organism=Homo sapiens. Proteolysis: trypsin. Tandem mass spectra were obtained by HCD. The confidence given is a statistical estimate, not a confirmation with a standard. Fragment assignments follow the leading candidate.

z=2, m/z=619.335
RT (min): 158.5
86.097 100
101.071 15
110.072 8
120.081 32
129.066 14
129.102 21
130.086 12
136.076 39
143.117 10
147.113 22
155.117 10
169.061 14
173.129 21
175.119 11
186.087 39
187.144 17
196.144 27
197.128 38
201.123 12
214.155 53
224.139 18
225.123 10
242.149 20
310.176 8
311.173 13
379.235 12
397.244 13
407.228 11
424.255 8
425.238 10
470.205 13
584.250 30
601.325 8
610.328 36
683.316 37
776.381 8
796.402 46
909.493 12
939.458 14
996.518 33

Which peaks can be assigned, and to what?
147.113 -> y1, 310.176 -> y2, 470.205 -> y3, 584.250 -> y4, 683.316 -> y5, 796.402 -> y6, 909.493 -> y7, 996.518 -> y8, 242.149 -> b2, 129.102 -> y1-H2O, 130.086 -> y1-NH3, 224.139 -> b2-H2O, 225.123 -> b2-NH3, 311.173 -> b3-H2O, 424.255 -> b4-H2O, 425.238 -> b4-NH3, 101.071 -> a1, 214.155 -> a2, 610.328 -> p-H2O++, 173.129 -> int LS-CO, 201.123 -> int LS, 86.097 -> Imm-L/I, 136.076 -> Imm-Y

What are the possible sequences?
QLSILVNC(cam)YK
Confidence: high, 99%

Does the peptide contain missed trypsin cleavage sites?
The peptide contains none.